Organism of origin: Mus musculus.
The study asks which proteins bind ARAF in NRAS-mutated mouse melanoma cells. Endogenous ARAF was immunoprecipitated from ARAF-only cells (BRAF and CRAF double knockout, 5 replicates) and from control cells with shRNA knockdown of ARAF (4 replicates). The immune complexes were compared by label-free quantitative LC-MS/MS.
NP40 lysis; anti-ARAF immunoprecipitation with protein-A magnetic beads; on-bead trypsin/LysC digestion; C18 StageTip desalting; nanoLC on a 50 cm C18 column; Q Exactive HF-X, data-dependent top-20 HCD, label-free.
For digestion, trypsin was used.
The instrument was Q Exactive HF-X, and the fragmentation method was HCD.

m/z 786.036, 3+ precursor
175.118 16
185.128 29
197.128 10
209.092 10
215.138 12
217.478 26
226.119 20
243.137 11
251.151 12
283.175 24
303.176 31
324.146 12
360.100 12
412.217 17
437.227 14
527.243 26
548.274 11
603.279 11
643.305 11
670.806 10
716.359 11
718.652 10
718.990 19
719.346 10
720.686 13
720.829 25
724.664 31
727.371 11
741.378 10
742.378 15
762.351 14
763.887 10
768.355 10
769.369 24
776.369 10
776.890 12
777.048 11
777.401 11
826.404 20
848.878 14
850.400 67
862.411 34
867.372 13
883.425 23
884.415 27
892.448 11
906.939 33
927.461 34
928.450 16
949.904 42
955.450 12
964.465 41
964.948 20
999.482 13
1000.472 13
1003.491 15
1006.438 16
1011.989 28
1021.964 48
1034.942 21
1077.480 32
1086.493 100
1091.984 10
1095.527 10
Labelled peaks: 175.118 y(1), 1095.527 y(8), 548.274 y(8)++, 720.829 y(11)++, 850.400 y(13)++, 906.939 y(14)++, 964.465 y(15)++, 1021.964 y(16)++, 1086.493 y(17)++, 724.664 y(17)+++, 762.351 y(18)+++, 185.128 b(2), 776.369 y(12)-NH3++, 955.450 y(15)-H2O++, 1077.480 y(17)-H2O++, 999.482 b(9)-H2O, 1000.472 b(9)-NH3, 360.100 int. EDD
Leading candidate: AIEDDLMKTEDEYETLERR
Assignment confidence: 90%
Modified residues: none; Chemical formula: C98H158N26O39S; Calculated mass: 2355.0900 Da; Matched intensity: 40%; Bonds covered: 9 of 18; Protein: Filamin A-interacting protein 1-like (Filip1l, Q6P6L0); Residues: 642-660; Observed mass: 2355.086 Da; Order not fixed by the main ion series: M7-K8, T9-D11, E12-R18